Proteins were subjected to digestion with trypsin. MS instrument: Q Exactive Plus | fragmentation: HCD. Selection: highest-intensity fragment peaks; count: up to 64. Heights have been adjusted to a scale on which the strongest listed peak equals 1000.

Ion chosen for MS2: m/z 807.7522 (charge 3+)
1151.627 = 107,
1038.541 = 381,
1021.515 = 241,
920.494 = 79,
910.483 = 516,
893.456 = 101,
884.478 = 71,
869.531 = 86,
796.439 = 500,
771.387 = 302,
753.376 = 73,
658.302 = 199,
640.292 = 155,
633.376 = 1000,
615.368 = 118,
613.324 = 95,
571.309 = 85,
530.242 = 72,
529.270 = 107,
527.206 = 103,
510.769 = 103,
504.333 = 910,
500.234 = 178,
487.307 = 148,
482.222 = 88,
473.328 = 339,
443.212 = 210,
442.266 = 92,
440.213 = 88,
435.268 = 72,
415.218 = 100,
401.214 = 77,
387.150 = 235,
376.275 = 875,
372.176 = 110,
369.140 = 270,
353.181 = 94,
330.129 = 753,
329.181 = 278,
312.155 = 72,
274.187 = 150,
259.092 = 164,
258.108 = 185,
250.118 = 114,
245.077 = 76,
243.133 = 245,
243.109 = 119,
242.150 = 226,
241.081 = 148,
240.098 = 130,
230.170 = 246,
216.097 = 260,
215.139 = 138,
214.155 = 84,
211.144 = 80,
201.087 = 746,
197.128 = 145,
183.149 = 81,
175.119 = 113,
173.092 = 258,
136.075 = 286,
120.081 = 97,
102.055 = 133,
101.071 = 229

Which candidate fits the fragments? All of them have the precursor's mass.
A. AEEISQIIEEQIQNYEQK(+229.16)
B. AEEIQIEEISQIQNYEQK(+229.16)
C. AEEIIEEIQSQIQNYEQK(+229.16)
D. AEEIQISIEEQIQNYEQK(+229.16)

The answer is A.

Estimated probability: 99%
Assignments: 101.071 (Imm-Q); 102.055 (Imm-E); 136.075 (Imm-Y); 173.092 (a2); 201.087 (b2); 214.155 (internal QI-CO); 215.139 (internal EI-CO); 216.097 (internal SQ); 230.170 (intact tag); 240.098 (internal EQ-H2O); 241.081 (internal EE-H2O); 242.150 (internal QI); 243.109 (internal QN); 243.133 (internal EI); 258.108 (internal EQ); 259.092 (internal EE); 329.181 (internal ISQ); 330.129 (b3); 369.140 (internal EEQ-H2O); 372.176 (internal EEI); 376.275 (y1); 387.150 (internal EEQ); 415.218 (a4); 442.266 (internal ISQI); 443.212 (b4); 487.307 (y2-NH3); 500.234 (internal IEEQ); 504.333 (y2); 510.769 (y6-H2O++); 530.242 (b5); 615.368 (y3-H2O); 633.376 (y3); 640.292 (b6-H2O); 658.302 (b6); 753.376 (b7-H2O); 771.387 (b7); 796.439 (y4); 884.478 (b8); 893.456 (y5-NH3); 910.483 (y5); 1021.515 (y6-NH3); 1038.541 (y6); 1151.627 (y7)